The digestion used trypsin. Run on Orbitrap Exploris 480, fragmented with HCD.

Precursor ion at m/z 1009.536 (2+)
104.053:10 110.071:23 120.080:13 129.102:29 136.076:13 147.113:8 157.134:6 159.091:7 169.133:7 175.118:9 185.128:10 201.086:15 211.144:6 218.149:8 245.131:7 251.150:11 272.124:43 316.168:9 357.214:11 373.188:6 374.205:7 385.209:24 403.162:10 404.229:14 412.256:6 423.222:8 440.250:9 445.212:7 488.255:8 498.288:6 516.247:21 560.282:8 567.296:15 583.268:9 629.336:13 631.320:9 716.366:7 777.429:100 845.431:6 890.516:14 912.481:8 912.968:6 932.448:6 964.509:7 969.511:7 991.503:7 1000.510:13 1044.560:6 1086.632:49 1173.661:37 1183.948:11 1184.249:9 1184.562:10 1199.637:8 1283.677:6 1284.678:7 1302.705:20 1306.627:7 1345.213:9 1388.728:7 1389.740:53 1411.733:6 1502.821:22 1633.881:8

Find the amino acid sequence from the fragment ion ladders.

With m/z 1009.536 and charge 2+, the precursor has a neutral mass of 2017.057 Da.

y series, C-terminal residue first, counted from water plus a proton (19.018):
y1 147.113: +128.095 = K
y2 218.149: +71.036 = A
y3 404.229: +186.080 = W
y4 567.296: +163.067 = Y
y6 777.429: +210.133 = a gap that may be L/I + P (this step gives no order)
y7 890.516: +113.087 = L/I
y9 1086.632: +196.116 = a gap that may be P + V (this step gives no order)
y10 1173.661: +87.029 = S
y11 1302.705: +129.044 = E
y12 1389.740: +87.035 = S
y13 1502.821: +113.081 = L/I
y14 1633.881: +131.060 = M
Subtract the last y ion from the whole peptide (MH+): 384.18 = a gap, not read here

From a start of one proton (1.007), the b ions read from the N-terminal end:
b2 201.086: +200.079 = a gap that may be A + E, or C + P (this step gives no order)
b3 272.124: +71.038 = A
b4 385.209: +113.085 = L/I
b5 516.247: +131.038 = M
b6 629.336: +113.089 = L/I
b7 716.366: +87.030 = S
b9 932.448: +216.082 = a gap that may be C + L/I, or D + T, or E + S (this step gives no order)

That gives [200.079]ALMLSES[196.116]L[210.133]YWAK; these steps do not settle the rest. Each L may be isoleucine.

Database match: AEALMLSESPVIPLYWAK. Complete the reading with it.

200.079 Da is AE, whose residues add up to 200.080.
196.116 Da is PV, whose residues add up to 196.121.
210.133 Da is PL, whose residues add up to 210.137.
Its calculated mass is 2017.059 Da, and the precursor gives 2017.057.

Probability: 99%
Peak annotations: y1 = 147.113, y2 = 218.149, y3 = 404.229, y4 = 567.296, y6 = 777.429, y7 = 890.516, y9 = 1086.632, y10 = 1173.661, y11 = 1302.705, y12 = 1389.740, y13 = 1502.821, y14 = 1633.881, b2 = 201.086, b3 = 272.124, b4 = 385.209, b5 = 516.247, b6 = 629.336, b7 = 716.366, b9 = 932.448, y1-H2O = 129.102, y11-H2O = 1284.678, a4 = 357.214, a5 = 488.255, internal-AL-CO = 157.134, internal-AL = 185.128, internal-IP = 211.144, internal-LM = 245.131, internal-ALM = 316.168, internal-PLY = 374.205, internal-EALM = 445.212, internal-PLYW = 560.282, internal-PLYWA = 631.320, Imm-M = 104.053, Imm-Y = 136.076, Imm-W = 159.091